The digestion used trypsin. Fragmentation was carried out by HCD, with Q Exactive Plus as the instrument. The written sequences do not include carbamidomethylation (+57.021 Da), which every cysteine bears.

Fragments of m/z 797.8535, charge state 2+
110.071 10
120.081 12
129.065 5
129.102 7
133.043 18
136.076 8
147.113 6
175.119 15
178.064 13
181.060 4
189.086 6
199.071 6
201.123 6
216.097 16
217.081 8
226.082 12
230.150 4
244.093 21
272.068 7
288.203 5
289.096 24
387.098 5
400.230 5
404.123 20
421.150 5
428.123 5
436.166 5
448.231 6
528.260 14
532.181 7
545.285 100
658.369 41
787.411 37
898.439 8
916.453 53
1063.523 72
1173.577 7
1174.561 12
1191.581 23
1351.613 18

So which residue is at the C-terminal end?
That is arginine (R).

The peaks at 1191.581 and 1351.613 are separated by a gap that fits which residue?
Subtraction gives 160.032, which matches the residue mass of cysteine (C) with carbamidomethylation (160.031).

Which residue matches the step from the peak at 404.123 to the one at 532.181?
The residue matching the gap of 128.058 is glutamine (Q), residue mass 128.059.

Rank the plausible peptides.
NECQFEELPCLR
Certainty: 99%
Alternative assignments: -

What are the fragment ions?
120.081 is imm(F); 133.043 is imm(C(cam)); 175.119 is y1; 216.097 is a2; 226.082 is b2-H2O; 244.093 is b2; 288.203 is y2; 289.096 is CQ internal; 387.098 is b3-NH3; 404.123 is b3; 436.166 is CQF internal; 448.231 is y3; 528.260 is y4-NH3; 532.181 is b4; 545.285 is y4; 658.369 is y5; 787.411 is y6; 898.439 is y7-H2O; 916.453 is y7; 1063.523 is y8; 1173.577 is y9-H2O; 1174.561 is y9-NH3; 1191.581 is y9; 1351.613 is y10

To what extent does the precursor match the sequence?
The error is +0.6 ppm, given a calculated m/z of 797.8531.